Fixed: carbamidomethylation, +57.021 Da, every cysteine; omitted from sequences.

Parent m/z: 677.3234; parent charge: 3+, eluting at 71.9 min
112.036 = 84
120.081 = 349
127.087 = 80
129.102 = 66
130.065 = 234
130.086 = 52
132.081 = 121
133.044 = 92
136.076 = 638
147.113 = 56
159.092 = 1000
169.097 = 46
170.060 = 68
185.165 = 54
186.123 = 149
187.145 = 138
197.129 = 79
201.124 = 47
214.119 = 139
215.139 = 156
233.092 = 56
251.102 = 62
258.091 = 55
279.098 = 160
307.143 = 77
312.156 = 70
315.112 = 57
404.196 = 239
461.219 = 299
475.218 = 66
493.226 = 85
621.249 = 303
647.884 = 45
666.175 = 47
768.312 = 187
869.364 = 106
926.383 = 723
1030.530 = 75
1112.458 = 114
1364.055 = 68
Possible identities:
1) YDLTLVNVWGTFCGPCK, probability 0.99
Elemental formula: C92H136N22O26S2; Precursor mass error: +2.3 ppm
Labelled peaks: imm(F) 120.081, y1-H2O 129.102, y1-NH3 130.086, imm(C(cam)) 133.044, imm(Y) 136.076, y1 147.113, imm(W) 159.092, int VN-CO 186.123, int LT-CO 187.145, int LT-H2O 197.129, int VN 214.119, int LT 215.139, a2 251.102, int PC 258.091, b2 279.098, y2 307.143, int CGP 315.112, y3 404.196, y4 461.219, b4-H2O 475.218, b4 493.226, y5 621.249, y6 768.312, y7 869.364, y8 926.383, y9 1112.458

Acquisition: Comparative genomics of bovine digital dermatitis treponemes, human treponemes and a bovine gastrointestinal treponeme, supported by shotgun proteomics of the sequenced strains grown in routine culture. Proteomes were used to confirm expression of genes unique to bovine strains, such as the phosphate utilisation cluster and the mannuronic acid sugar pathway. Experimental condition: organism: Treponema pedis; material: cell pellet. Peptides were produced with trypsin as the protease. The instrument was Q Exactive.